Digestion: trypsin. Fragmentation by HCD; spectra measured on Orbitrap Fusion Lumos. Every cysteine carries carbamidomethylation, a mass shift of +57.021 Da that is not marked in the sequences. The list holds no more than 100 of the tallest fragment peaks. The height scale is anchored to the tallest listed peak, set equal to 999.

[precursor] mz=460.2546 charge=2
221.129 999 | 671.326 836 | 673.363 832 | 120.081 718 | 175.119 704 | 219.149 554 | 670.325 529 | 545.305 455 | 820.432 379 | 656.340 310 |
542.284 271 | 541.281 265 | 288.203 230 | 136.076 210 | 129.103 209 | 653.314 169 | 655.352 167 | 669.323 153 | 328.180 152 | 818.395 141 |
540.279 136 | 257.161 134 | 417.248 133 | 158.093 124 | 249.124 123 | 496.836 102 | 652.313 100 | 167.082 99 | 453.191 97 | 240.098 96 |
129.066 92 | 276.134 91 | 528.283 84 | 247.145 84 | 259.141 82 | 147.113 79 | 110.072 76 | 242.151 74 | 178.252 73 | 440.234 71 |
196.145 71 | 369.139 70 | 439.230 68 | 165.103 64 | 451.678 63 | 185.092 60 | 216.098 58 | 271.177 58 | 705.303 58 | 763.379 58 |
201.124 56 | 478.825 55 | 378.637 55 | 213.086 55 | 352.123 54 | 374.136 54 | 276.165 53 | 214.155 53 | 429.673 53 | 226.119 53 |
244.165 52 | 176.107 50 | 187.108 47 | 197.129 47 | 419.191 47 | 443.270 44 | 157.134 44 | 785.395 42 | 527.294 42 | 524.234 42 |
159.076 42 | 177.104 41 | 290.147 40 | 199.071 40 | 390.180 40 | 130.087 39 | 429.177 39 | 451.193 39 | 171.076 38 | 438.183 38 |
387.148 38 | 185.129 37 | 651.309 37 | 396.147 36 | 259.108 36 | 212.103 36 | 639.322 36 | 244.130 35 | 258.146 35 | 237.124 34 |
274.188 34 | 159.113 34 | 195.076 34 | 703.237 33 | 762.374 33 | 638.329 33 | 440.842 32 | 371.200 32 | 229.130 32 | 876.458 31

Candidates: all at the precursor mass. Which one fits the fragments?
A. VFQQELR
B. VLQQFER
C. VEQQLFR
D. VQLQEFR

A (VFQQELR). How many b and y ions match? 7 for A, 3 for B, 2 for C and 3 for D.

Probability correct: 0.99
Annotation: imm F = 120.08, y1-NH3 = 158.09, y1 = 175.12, a2 = 219.15, b2 = 247.15, y2-NH3 = 271.18, y2 = 288.20, y5-H2O++ = 328.18, y3 = 417.25, y4-H2O = 527.29, y4-NH3 = 528.28, y4 = 545.31, y5-H2O = 655.35, y5-NH3 = 656.34, y5 = 673.36, y6 = 820.43